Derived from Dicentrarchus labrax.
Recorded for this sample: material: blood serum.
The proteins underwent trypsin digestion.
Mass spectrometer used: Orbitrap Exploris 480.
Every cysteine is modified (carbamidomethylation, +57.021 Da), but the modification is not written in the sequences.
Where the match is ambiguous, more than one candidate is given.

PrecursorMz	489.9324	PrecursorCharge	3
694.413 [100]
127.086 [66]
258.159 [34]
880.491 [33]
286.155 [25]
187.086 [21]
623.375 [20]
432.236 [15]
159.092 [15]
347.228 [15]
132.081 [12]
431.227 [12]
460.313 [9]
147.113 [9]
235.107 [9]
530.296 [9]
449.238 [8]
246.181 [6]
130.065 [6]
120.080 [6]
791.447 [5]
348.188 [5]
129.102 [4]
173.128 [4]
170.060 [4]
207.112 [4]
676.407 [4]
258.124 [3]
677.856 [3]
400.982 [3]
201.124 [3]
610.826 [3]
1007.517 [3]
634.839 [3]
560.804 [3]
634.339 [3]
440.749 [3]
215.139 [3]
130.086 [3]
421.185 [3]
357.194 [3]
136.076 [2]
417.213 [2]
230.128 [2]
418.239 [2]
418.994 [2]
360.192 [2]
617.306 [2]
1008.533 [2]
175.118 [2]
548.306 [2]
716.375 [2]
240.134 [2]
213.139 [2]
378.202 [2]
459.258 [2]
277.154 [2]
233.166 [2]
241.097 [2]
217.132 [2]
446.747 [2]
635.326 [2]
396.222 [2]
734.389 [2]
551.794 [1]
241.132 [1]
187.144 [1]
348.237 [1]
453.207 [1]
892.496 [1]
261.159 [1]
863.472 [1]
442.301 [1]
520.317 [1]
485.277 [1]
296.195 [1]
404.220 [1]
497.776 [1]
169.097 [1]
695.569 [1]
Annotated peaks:
175.118  y1
453.207  y3
791.447  y6
396.222  y6^2
892.496  y7
446.747  y7^2
1007.517  y8
560.804  y9^2
634.339  y10^2
677.856  y11^2
201.124  b2
348.188  b3
551.794  y9-H2O^2
173.128  a2
120.080  imm F
136.076  imm Y
634.839  y10^2 iso1
Leading candidate: LSFIDTPKIYDR
Chance of being right: 0.90
Mods: none
Monoisotopic mass: 1466.7769 Da
Bonds covered: 8 of 11
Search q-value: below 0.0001
Likely co-fragmented peptide: VWAYLTVK [z=2] - y1 147.113, y2 246.181, b2 286.155, y3 347.228, b3 357.194, y4 460.313, y5 623.375, y6 694.413, b6 734.389, y7 880.491